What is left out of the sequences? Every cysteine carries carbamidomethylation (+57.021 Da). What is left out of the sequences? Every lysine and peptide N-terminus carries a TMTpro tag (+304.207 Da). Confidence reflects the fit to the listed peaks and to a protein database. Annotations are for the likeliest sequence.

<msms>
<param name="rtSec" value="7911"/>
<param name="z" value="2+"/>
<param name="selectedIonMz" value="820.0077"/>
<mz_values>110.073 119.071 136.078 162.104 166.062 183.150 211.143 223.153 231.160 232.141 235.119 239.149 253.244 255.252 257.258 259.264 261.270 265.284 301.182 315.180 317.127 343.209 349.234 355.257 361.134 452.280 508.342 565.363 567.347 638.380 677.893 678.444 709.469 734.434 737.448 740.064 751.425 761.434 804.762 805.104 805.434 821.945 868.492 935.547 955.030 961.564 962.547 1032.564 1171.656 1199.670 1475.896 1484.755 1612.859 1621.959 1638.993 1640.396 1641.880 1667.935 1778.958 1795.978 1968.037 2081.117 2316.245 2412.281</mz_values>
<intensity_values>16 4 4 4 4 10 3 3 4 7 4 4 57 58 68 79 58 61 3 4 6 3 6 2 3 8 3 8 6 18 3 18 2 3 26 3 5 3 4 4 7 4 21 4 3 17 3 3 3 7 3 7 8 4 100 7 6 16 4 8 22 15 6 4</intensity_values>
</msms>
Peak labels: {"prec": 1638.993, "b3": 678.444, "y6": 961.564, "b2": 565.363, "b1": 452.280, "y4": 751.425, "y2": 508.342, "b8-NH3": 1171.656}
Leading candidate: FILPINEGK (good, 90%)
Monoisotopic mass: 1638.0002 Da | Precursor mass error: +0.4 ppm | Cleavages seen: 5 of 8

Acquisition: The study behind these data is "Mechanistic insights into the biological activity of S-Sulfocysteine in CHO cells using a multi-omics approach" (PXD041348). In terms of species, the sample is from Cricetulus griseus. Digestion: trypsin. Data acquired on timsTOF Pro.